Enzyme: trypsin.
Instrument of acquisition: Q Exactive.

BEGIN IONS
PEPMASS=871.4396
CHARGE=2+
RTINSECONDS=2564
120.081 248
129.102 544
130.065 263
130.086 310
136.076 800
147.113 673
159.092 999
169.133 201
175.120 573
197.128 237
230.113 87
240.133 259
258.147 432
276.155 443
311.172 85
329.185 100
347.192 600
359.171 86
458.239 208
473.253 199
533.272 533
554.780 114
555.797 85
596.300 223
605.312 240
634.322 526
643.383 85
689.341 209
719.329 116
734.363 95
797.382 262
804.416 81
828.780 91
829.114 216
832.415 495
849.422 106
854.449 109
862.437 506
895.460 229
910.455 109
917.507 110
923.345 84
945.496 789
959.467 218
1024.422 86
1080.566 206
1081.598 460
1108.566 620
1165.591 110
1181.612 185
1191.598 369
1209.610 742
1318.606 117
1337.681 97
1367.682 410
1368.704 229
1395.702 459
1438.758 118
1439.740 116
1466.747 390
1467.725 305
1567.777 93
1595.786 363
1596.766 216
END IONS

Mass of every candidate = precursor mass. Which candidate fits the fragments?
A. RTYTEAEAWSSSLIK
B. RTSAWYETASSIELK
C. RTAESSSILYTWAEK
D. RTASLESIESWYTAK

Choice C, RTAESSSILYTWAEK.

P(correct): 0.99
Peaks accounted for:
ion	m/z
y1	147.113
y2	276.155
y3	347.192
y4	533.272
y5	634.322
y6	797.382
y7	910.455
y9²⁺	555.797
b4	458.239
b7	719.329
b8	832.415
b9	945.496
b9²⁺	473.253
b10	1108.566
b10²⁺	554.780
b11	1209.610
b11²⁺	605.312
b12	1395.702
b13	1466.747
b14	1595.786
y1-H2O	129.102
y1-NH3	130.086
y2-H2O	258.147
y3-H2O	329.185
y13-NH3	1467.725
y13-NH3²⁺	734.363
y14-H2O	1567.777
b11-H2O	1191.598
b11-H2O²⁺	596.300
b12-H2O²⁺	689.341
a8	804.416
a9	917.507
a10	1080.566
a11	1181.612
precursor-H2O²⁺	862.437
int. TWA	359.171
imm(Y)	136.076
imm(W)	159.092